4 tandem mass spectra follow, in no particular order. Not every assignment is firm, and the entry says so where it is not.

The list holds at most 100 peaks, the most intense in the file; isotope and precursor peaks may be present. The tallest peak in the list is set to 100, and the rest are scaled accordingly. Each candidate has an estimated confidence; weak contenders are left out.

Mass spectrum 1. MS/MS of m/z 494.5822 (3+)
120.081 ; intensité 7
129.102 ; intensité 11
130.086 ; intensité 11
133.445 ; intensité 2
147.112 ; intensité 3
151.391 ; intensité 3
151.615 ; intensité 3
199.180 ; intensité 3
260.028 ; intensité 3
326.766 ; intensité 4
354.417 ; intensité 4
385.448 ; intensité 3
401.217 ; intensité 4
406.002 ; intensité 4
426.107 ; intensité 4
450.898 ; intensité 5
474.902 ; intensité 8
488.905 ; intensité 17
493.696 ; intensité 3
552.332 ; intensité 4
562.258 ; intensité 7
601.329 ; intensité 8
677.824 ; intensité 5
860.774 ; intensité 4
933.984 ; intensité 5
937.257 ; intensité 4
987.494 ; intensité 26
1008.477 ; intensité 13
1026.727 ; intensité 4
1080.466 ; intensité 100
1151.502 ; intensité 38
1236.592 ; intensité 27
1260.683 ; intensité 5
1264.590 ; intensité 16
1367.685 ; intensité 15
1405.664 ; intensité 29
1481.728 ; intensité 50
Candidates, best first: no reliable match

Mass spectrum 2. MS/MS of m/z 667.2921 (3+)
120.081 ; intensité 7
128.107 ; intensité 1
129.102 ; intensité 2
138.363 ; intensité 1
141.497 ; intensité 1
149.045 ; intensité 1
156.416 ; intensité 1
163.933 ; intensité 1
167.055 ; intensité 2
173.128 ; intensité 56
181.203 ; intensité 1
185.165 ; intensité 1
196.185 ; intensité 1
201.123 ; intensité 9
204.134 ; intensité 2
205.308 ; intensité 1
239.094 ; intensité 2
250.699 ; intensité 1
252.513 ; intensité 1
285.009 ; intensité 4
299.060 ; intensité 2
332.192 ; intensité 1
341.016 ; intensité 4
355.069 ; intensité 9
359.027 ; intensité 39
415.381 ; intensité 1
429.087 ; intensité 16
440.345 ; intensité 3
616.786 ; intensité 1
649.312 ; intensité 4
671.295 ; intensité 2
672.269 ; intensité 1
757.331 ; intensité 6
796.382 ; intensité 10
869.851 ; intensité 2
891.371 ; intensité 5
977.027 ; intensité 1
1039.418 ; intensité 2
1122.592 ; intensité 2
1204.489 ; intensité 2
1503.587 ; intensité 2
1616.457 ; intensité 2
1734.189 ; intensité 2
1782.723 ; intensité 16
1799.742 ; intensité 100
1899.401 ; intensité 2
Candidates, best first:
* TVGGGDDAFNTFFSETGAGK and a sodium ion in place of a proton (+21.982 Da), position not fixed by the fragments - possible
Assigned peaks: y18 1799.742; a2 173.128; y18-NH3 1782.723; y8 796.382; b2 201.123; imm(F) 120.081; y14++ 757.331; y18-H2O++ 891.371; y7 649.312; y1-H2O 129.102; b12 1204.489; y2 204.134; y4 332.192

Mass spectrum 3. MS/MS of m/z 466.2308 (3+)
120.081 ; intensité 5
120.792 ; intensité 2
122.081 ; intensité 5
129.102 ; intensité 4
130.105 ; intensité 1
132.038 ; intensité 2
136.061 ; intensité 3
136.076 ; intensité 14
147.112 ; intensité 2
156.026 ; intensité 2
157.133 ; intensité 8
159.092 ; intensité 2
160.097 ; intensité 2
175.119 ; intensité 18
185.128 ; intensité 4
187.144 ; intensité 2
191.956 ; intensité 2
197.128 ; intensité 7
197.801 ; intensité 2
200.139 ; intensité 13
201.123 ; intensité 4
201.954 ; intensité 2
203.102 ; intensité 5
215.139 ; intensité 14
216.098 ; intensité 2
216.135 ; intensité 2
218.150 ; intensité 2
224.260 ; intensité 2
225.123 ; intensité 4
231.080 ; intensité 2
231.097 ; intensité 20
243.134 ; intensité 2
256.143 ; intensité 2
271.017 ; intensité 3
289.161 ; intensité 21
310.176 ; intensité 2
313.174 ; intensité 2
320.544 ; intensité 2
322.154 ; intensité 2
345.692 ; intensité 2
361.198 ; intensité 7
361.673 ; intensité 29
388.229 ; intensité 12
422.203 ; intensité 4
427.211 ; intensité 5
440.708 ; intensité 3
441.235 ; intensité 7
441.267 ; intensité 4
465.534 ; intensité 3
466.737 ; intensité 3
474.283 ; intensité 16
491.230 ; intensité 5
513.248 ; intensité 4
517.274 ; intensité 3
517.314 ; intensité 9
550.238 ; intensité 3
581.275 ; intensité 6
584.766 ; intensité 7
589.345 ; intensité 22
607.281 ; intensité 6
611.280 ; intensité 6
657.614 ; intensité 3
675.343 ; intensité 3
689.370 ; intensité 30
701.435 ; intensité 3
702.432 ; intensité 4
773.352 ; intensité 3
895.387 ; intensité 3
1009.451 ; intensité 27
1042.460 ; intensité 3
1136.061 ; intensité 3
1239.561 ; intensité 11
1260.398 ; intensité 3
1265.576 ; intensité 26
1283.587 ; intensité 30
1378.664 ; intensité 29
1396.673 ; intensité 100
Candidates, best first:
* IAIASLDGTEVGGR with a calcium ion in place of two protons (+37.947 Da); the site is not settled - probable
Assigned peaks: p 1396.673; y13 1283.587; b10 1009.451; y13-H2O 1265.576; y3 289.161; y1 175.119; y4 388.229; a2 157.133; b2 185.128; y11++ 550.238; y5 517.274; y7 675.343

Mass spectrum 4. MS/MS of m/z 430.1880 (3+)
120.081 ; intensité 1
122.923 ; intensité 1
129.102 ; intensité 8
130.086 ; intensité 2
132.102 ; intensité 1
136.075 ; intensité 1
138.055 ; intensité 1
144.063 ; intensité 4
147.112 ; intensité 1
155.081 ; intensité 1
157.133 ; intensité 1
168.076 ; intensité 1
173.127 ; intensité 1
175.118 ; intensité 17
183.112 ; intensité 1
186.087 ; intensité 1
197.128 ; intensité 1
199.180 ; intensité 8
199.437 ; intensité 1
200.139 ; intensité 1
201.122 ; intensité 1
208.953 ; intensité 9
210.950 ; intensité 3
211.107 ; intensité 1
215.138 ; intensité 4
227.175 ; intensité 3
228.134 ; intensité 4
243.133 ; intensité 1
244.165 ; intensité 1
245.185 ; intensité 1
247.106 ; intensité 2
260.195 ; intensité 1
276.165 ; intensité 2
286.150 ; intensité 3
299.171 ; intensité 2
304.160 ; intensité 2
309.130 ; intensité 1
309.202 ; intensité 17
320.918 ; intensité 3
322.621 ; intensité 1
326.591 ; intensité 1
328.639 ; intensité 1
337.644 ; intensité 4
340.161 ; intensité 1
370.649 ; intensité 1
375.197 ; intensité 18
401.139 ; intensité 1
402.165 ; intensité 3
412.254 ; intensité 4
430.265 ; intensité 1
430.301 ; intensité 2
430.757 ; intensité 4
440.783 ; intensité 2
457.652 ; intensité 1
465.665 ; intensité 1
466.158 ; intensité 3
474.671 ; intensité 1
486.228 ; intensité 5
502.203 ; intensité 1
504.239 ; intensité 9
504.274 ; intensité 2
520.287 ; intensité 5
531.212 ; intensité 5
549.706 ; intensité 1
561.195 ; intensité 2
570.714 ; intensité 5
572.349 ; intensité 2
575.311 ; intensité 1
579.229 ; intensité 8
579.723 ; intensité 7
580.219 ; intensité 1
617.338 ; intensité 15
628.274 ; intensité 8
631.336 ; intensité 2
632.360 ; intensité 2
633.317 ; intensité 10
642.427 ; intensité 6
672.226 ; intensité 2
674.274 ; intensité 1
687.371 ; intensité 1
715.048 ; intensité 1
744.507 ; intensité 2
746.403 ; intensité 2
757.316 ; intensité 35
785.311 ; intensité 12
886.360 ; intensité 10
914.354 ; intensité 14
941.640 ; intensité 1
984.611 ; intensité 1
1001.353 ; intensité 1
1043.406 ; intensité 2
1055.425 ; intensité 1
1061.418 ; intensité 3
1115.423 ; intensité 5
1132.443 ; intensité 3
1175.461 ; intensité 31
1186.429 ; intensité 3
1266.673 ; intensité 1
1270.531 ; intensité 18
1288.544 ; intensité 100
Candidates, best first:
* LNLNYEEAER, carrying a calcium ion in place of two protons (+37.947 Da) at an undetermined site - probable
Source protein: Eukaryotic translation initiation factor 3 subunit E (TIF3E1, Q9C5Z3)
Assigned peaks: p 1288.544; a6 757.316; y9 1175.461; y3 375.197; y1 175.118; b7 914.354; b6 785.311; a7 886.360; y4 504.239; y9-H2O++ 579.229; y4-H2O 486.228; y8++ 531.212; b2 228.134; y8 1061.418; y7-NH3++ 466.158; y2-H2O 286.150; y8-H2O 1043.406; y2 304.160; y7++ 474.671; y7-H2O++ 465.665; imm(Y) 136.075; a2 200.139; b2-NH3 211.107

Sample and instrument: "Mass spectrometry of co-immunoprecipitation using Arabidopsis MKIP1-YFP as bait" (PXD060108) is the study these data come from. Source organism: Arabidopsis thaliana. The proteins had been digested by trypsin. Analysis was carried out on Q Exactive. Where isotope peaks gave a fragment's charge, it was converted to its singly charged m/z.